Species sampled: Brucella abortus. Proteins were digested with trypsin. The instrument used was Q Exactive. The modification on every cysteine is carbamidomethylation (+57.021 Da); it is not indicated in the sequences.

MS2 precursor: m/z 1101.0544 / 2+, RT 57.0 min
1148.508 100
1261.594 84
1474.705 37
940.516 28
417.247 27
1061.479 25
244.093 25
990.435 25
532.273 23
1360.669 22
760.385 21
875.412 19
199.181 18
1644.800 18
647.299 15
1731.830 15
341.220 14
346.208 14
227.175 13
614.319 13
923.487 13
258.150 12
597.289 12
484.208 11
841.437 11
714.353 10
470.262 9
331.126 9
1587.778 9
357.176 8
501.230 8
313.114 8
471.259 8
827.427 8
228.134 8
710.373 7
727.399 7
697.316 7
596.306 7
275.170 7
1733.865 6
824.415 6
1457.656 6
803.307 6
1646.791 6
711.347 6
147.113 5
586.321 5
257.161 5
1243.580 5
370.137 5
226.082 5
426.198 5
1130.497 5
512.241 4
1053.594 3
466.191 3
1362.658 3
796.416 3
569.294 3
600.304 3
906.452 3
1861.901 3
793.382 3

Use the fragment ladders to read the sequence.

Charge 2+ and m/z 1101.0544 put the neutral mass of the precursor at 2200.094 Da.

Start at 19.018 (water plus a proton) and follow the y series from the C-terminus:
y1 147.113: +128.095 = K
y2 275.170: +128.057 = Q
y3 346.208: +71.038 = A
y4 417.247: +71.039 = A
y5 532.273: +115.026 = D
y6 647.299: +115.026 = D
y7 760.385: +113.086 = L/I
y8 875.412: +115.027 = D
y9 990.435: +115.023 = D
y10 1061.479: +71.044 = A
y11 1148.508: +87.029 = S
y12 1261.594: +113.086 = L/I
y13 1360.669: +99.075 = V
y14 1474.705: +114.036 = N
y15 1587.778: +113.073 = L/I
y16 1644.800: +57.022 = G
y17 1731.830: +87.030 = S
Gap between the last y ion and the whole peptide (MH+): 469.27 = residues left unassigned

Beginning at a proton (1.007), read the b ions from the N-terminus:
b2 227.175: +226.168 = perhaps L/I + L/I
b3 341.220: +114.045 = N
b4 470.262: +129.042 = E
b6 614.319: +144.057 = maybe G + S; order not shown
b7 727.399: +113.080 = L/I
b8 841.437: +114.038 = N
b9 940.516: +99.079 = V
b10 1053.594: +113.078 = L/I

Combined: [gap 226.168]NESGLNVLSADDLDDAAQK. These steps give only the mass of each gap. Each L may be isoleucine.

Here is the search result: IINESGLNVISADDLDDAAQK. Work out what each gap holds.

226.168: II, 226.168 by calculation
Whole peptide: calculated 2200.086 Da, measured 2200.094.

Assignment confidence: 0.99
Ion assignments: 147.113: y1 | 199.181: a2 | 226.082: internal NE-H2O | 227.175: b2 | 228.134: internal IN | 244.093: internal NE | 257.161: y2-H2O | 258.150: y2-NH3 | 275.170: y2 | 313.114: internal NES-H2O | 331.126: internal NES | 341.220: b3 | 346.208: y3 | 357.176: internal INE | 417.247: y4 | 470.262: b4 | 532.273: y5 | 586.321: a6 | 596.306: b6-H2O | 597.289: b6-NH3 | 614.319: b6 | 647.299: y6 | 710.373: b7-NH3 | 727.399: b7 | 760.385: y7 | 824.415: b8-NH3 | 841.437: b8 | 875.412: y8 | 923.487: b9-NH3 | 940.516: b9 | 990.435: y9 | 1053.594: b10 | 1061.479: y10 | 1130.497: y11-H2O | 1148.508: y11 | 1243.580: y12-H2O | 1261.594: y12 | 1360.669: y13 | 1457.656: y14-NH3 | 1474.705: y14 | 1587.778: y15 | 1644.800: y16 | 1731.830: y17